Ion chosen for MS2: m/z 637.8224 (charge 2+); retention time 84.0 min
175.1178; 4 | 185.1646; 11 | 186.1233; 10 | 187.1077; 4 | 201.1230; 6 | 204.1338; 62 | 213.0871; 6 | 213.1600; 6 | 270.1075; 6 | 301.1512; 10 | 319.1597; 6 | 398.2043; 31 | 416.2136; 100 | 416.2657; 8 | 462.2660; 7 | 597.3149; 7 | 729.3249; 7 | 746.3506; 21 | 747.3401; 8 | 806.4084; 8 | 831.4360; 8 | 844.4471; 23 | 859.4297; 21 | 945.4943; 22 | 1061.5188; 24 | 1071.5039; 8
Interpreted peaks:
y2: 204.1338
y3: 319.1597
y4: 416.2136
b2: 186.1233
b3: 301.1512
b7: 746.3506
b8: 859.4297
b10: 1071.5039
y2-17: 187.1077
y4-18: 398.2043
b7-17: 729.3249
a8: 831.4360
internal-LS: 201.1230
internal-PD: 213.0871
internal-PDG: 270.1075
Proposed peptides:
1) KGDLSNMIPDGK (0.99)
Modifications: none; Chemical formula: C53H91N15O19S; Calculated mass: 1273.6336 Da; Precursor error: -2.7 ppm; Matched intensity: 70%; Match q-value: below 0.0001; Organism: Pseudomonas aeruginosa; Order not shown by the fragments: K1-G2, L4-M7, G11-K12

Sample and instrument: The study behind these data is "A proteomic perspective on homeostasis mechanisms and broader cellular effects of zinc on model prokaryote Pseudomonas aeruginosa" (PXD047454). The sample material stems from Pseudomonas aeruginosa PAO1. Conditions of this sample: material: cells; medium: M9 minimal medium; time: 16 h (mid-log phase). Cleavage enzyme: trypsin. Measured on Q Exactive.